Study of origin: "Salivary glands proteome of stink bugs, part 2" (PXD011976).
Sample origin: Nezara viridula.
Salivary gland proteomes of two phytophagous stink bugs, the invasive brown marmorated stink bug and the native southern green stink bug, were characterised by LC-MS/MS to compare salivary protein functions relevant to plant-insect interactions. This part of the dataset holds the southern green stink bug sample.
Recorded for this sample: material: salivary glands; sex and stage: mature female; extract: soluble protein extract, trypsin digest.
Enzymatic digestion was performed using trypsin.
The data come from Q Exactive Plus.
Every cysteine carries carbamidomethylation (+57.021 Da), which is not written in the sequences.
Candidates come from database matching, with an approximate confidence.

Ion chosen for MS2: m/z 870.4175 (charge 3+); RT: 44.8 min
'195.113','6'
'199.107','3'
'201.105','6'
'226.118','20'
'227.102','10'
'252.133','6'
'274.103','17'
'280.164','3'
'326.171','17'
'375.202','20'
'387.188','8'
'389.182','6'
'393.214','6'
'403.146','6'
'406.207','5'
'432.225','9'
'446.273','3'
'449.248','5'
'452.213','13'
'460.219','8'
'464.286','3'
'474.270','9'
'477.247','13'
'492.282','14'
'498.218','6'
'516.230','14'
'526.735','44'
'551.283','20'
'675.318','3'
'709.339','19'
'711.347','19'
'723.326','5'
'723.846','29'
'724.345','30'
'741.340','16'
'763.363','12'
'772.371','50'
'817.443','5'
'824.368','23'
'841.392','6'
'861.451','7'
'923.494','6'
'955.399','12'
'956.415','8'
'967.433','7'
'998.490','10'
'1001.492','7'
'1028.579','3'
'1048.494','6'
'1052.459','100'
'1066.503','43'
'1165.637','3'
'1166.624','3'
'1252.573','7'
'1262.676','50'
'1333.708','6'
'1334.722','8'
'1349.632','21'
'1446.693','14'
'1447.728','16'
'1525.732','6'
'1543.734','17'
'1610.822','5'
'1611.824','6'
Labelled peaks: 195.113 = PP internal, 199.107 = PT internal, 226.118 = PQ internal, 227.102 = EP internal, 274.103 = b3, 326.171 = PEV internal, 387.188 = b4, 393.214 = PPPT internal, 452.213 = EPQP internal, 492.282 = PPPTV internal, 498.218 = b5-H2O, 516.230 = b5, 526.735 = y8²⁺, 551.283 = PQPEV internal, 675.318 = y11²⁺, 709.339 = y5, 723.326 = b7-H2O, 723.846 = y12²⁺, 724.345 = y12²⁺ M+1, 741.340 = b7, 763.363 = y13-H2O²⁺, 772.371 = y13²⁺, 824.368 = y6, 967.433 = b9, 1048.494 = b10-H2O, 1052.459 = y8, 1066.503 = b10, 1252.573 = y10, 1349.632 = y11, 1446.693 = y12, 1525.732 = y13-H2O, 1543.734 = y13
Top hit: SGEIEPQPEVPPPTVPMDYNWAR
How sure: firm
Modified residues: none | Formula: C117H173N29O37S | Backbone bonds with an ion: 12 of 22 | Source protein: ATP-citrate synthase (NEZAVI_LOCUS9410, A0A9P0HD35) | Protein positions: 790-812 | Organism: Nezara viridula